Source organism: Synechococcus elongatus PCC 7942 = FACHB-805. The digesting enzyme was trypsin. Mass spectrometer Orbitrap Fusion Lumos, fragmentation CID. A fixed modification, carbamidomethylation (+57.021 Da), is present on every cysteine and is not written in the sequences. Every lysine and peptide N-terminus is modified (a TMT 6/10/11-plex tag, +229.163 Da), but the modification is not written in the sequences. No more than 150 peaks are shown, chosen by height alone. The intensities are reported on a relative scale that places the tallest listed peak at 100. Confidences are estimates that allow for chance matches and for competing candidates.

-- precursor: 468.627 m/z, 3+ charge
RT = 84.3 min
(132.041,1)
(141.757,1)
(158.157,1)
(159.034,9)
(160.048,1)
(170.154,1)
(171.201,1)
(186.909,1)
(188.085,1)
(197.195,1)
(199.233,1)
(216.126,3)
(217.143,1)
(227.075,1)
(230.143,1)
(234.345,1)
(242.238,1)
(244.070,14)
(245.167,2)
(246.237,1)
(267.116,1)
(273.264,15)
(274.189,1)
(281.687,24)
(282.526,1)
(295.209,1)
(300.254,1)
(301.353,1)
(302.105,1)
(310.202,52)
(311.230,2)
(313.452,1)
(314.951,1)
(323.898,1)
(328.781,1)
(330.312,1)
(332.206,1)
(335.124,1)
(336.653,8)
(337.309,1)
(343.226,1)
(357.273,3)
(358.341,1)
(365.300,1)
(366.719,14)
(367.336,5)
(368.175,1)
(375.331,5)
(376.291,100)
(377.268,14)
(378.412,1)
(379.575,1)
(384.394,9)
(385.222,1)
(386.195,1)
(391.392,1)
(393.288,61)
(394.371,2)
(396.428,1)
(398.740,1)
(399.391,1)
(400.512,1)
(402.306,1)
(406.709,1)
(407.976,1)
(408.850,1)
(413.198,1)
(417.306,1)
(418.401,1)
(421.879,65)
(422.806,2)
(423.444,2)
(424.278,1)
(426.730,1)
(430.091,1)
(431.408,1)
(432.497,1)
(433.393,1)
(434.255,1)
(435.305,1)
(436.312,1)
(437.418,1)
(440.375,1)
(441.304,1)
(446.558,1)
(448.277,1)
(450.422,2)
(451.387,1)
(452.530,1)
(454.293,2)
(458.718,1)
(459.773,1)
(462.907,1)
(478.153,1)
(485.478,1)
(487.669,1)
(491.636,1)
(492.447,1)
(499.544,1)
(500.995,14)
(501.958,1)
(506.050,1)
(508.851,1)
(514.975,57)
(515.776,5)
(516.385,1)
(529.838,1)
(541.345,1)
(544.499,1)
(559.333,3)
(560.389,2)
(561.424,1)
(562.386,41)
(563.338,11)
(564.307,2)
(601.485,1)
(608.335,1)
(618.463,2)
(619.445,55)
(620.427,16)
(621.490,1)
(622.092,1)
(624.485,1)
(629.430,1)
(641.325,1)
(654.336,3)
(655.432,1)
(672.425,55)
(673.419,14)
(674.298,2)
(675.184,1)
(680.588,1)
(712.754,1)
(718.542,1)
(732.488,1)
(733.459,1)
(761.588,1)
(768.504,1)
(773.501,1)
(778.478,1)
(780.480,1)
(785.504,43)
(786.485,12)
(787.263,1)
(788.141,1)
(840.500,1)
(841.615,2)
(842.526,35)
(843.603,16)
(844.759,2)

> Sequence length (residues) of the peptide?
8 residues in total.

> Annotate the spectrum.
- y1, 376.291
- b4, 672.425
- y3++, 310.202
- b5, 785.504
- y2, 562.386
- b6, 842.526
- y2++, 281.687
- b4 13C, 673.419
- b3, 559.333
- y4, 732.488
- y5+++, 282.526
- a2, 402.306
- y7-NH3++, 529.838
- b3-H2O, 541.345

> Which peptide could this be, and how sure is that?
VTEILGWK [almost certain, 98%]